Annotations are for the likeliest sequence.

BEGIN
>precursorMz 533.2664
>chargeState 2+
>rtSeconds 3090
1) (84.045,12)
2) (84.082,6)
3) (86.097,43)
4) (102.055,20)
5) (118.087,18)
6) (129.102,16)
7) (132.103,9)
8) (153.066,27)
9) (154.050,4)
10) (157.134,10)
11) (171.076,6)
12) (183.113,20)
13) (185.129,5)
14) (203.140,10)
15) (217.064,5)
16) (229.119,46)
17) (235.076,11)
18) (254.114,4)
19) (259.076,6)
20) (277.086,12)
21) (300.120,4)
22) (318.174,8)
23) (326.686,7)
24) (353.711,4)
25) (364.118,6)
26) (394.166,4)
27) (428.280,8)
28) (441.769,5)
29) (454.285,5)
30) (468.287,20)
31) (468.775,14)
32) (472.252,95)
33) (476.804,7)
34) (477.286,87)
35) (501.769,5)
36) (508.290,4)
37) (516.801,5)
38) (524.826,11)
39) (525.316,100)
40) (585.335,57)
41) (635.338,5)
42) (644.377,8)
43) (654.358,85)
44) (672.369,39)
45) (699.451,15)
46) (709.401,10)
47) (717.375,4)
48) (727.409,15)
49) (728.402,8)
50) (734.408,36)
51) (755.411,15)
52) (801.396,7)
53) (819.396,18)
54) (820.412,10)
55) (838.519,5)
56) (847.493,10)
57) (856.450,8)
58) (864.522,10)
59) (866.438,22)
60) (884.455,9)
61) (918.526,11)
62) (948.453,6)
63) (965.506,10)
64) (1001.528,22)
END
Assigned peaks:
118.087 y1 +V
394.166 y3 +M(+15.99)E
472.252 b4
585.335 b5 +I
672.369 b6 +S
819.396 b7 +M(+15.99)
948.453 b8 +E
229.119 y2-H2O
654.358 b6-H2O
755.411 b7-CH4SO
801.396 b7-H2O
884.455 b8-CH4SO
644.377 a6
364.118 internal SM(+15.99)E
84.045 immonium E-H2O
86.097 immonium L/I
102.055 immonium E
Proposed peptides:
  RISDISM(+15.99)EV | 99%
Chemical formula: C43H76N12O17S
Calculated mass: 1064.5172 Da
Matched intensity: 43%
Backbone bonds with an ion: 5 of 8
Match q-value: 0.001
Protein: Laminin subunit alpha-1 (LAMA1, P25391)
Location: 1334-1342
Organism: Homo sapiens
Precursor neutral mass: 1064.518 Da

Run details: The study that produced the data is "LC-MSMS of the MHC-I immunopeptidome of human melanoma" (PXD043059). The sample material stems from Homo sapiens. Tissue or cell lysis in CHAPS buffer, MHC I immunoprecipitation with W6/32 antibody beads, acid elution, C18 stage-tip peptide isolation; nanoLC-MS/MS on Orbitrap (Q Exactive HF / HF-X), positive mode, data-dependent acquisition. Conditions of this sample: extract: MHC class I immunoprecipitated peptides. Measurement was carried out with no protease digestion.